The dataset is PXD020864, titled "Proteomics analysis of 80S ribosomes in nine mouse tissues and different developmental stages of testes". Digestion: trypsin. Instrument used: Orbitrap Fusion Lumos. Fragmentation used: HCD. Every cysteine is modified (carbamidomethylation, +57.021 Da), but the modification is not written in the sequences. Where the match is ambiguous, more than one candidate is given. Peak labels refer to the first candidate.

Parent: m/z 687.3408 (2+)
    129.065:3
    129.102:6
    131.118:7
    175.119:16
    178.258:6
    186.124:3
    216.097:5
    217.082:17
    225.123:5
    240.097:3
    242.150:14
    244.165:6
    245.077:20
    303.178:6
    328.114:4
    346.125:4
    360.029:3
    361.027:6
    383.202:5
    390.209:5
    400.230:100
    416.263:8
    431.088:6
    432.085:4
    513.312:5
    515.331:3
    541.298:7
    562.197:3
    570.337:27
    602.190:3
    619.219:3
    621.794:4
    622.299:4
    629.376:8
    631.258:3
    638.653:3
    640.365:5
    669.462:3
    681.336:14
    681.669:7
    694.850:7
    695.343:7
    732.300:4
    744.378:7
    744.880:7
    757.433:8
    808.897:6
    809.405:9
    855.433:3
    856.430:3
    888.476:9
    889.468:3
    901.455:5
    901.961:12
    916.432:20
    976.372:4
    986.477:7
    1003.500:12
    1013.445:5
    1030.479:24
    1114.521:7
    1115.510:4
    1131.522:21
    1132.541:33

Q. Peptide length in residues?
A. Peptide length = 11 residues.

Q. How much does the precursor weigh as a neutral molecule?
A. That works out to 1372.667 Da: (m/z − 1.00728) × 2.

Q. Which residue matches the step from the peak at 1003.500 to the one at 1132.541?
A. The residue mass of glutamate (E) is 129.043, which matches the gap of 129.041.

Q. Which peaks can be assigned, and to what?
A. 175.12 (y1), 303.18 (y2), 416.26 (y3), 515.33 (y4), 629.38 (y5), 757.43 (y6), 888.48 (y7), 1003.50 (y8), 1132.54 (y9), 242.15 (b2), 986.48 (y8-NH3), 1115.51 (y9-NH3), 621.79 (y10-H2O 2+), 225.12 (b2-NH3), 622.30 (y10-H2O 2+ iso1)

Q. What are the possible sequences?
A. LQEDMQNVLQR - 90%

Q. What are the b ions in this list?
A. b2.

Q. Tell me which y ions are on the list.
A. y1, y2, y3, y4, y5, y6, y7, y8 and y9.

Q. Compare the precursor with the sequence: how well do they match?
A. Referenced to the computed m/z of 687.3457, the error is -7.2 ppm.

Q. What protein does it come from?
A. Acyl-CoA-binding domain-containing protein 5 (Acbd5, Q5XG73), residues 433 to 443.